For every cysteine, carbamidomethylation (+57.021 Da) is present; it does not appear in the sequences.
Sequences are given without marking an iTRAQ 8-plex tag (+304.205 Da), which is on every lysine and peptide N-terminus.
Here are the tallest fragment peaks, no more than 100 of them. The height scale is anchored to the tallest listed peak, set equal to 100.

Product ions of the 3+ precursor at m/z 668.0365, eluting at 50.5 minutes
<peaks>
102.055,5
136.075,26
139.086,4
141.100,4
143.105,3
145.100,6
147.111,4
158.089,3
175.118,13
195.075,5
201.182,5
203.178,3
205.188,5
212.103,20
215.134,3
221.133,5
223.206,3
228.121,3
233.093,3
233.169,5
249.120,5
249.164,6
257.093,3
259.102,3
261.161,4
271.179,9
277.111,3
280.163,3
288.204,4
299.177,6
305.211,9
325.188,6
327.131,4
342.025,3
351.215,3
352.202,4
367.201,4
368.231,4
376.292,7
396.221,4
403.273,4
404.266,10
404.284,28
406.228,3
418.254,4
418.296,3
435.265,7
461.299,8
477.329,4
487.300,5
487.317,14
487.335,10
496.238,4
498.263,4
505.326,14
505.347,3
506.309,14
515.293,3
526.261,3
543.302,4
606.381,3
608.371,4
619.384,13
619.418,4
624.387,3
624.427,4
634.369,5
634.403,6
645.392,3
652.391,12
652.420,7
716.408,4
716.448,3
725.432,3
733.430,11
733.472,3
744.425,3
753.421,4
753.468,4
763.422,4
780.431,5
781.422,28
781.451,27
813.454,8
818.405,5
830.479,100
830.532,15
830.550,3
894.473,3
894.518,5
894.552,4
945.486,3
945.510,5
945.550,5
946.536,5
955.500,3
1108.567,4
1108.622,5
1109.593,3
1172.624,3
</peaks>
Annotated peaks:
175.118: y1 +R
288.204: y2 +L
435.265: y3 +F
506.309: y4 +A
619.384: y5 +L
733.430: y6 +N
830.479: y7 +P
945.510: y8 +D
1108.567: y9 +Y
404.284: b1 +V
505.326: b2 +T
652.391: b3 +F
781.451: b4 +E
894.518: b5 +I
1172.624: b7 +YD
158.089: y1-NH3
271.179: y2-NH3
716.408: y6-NH3
813.454: y7-NH3
487.317: b2-H2O
763.422: b4-H2O
376.292: a1
477.329: a2
624.387: a3
212.103: int(PN)
249.120: int(TF)
325.188: int(PNL)
327.131: int(DPN)
396.221: int(PNLA)
102.055: immonium E
136.075: immonium Y
305.211: intact tag
ID: VTFEIYDPNLAFLR [0.99]
PTMs: only the fixed ones; Elemental formula: C88[13C]7H144N21[15N]O25; Calculated mass: 2001.0878 Da; Bond coverage: 13 of 13; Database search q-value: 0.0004; Protein match: Phosphoinositide phospholipase C (PLCG2, A0ABI7WHM1)

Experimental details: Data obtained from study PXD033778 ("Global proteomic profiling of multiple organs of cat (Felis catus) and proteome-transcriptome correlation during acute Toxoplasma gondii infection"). Source species: Felis catus. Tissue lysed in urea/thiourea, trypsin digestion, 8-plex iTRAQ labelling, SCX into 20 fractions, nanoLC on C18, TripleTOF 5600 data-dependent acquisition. The sample: time: 7 days post-infection. Digestion was done with trypsin. MS used: TripleTOF 5600.